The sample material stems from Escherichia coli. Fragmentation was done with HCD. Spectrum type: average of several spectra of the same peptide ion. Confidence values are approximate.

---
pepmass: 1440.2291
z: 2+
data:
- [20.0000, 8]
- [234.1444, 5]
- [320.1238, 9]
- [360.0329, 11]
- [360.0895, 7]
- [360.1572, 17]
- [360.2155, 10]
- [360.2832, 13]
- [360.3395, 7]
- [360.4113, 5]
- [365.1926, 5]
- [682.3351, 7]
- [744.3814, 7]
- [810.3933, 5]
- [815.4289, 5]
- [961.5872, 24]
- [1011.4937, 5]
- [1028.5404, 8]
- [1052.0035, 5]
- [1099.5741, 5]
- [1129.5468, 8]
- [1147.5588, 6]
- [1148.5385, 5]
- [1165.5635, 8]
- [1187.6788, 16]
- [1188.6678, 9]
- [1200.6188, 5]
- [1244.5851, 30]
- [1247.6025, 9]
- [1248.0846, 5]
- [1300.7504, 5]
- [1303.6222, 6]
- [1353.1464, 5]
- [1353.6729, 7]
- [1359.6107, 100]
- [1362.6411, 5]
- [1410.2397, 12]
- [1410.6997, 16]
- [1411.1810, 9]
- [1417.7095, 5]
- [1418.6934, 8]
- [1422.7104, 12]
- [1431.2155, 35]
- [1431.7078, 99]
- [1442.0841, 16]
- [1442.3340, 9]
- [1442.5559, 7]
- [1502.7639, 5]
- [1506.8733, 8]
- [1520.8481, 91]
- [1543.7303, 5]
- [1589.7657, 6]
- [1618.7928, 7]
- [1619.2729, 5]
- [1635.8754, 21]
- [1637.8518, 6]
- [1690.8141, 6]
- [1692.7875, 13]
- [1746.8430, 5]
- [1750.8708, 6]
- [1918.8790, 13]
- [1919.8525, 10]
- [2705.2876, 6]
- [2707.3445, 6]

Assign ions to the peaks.
961.5872 y8+ | 1187.6788 y10+ +PE | 1300.7504 y11+ +L | 1520.8481 y13+ +GY | 1635.8754 y14+ +D | 1099.5741 y18++ | 365.1926 b4+ | 682.3351 b7+ +SVM | 810.3933 b8+ +Q | 1129.5468 b10+ +YR | 1244.5851 b11+ +D | 1359.6107 b12+ +D | 1692.7875 b15+ +GYL | 1918.8790 b17+ +PE | 1052.0035 b19++ +AL | 1165.5635 b21++ +LN | 1303.6222 b23++ +YL | 1431.2155 precursor-H2O++ | 1431.7078 precursor-NH3++ | 1188.6678 y10+ isotope | 1919.8525 b17+ isotope

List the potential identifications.
HGAVSVMQYRDDGYLPEALLNYLVR (prob. 99%)